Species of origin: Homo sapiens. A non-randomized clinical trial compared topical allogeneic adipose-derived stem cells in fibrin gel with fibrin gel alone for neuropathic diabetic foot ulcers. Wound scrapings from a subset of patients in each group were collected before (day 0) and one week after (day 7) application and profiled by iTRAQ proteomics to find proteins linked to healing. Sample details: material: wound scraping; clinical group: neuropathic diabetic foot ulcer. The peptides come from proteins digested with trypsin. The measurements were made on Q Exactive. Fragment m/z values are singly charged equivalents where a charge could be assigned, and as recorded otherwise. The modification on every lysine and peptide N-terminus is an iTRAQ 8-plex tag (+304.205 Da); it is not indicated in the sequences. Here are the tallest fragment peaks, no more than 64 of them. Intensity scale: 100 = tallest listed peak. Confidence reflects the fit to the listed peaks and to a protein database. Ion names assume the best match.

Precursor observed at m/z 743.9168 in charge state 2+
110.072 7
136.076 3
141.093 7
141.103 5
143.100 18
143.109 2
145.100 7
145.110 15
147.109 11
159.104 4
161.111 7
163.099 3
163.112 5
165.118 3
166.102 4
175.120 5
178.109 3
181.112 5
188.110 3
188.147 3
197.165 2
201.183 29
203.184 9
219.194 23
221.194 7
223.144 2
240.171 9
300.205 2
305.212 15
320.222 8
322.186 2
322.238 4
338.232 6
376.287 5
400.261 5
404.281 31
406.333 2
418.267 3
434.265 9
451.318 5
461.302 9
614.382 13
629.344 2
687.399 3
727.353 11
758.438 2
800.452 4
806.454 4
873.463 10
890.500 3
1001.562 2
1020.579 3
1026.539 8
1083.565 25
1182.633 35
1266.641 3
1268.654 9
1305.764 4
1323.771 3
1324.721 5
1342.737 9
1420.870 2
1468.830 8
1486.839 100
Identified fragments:
614.382,y2 +KY
800.452,y4 +AD
1026.539,y6 +PE
1083.565,y7 +G
404.281,b1 +V
461.302,b2 +G
687.399,b4 +PE
758.438,b5 +A
873.463,b6 +D
1305.764,b7 +K
376.287,a1
1486.839,p
136.076,immonium Y
305.212,whole tag
Proposed peptides:
1. VGPEADKY	high, 99%
Modifications: only the fixed ones | Elemental formula: C53[13C]14H107N15[15N]2O20 | Calculated mass: 1485.8289 Da | Precursor mass error: -6.6 ppm | From protein: Fibrinogen gamma chain (FGG, P02679) | Protein positions: 293-300 | Protein's organism: Homo sapiens | Measured neutral mass: 1485.819 Da | Residues the ladder does not order: P3-E4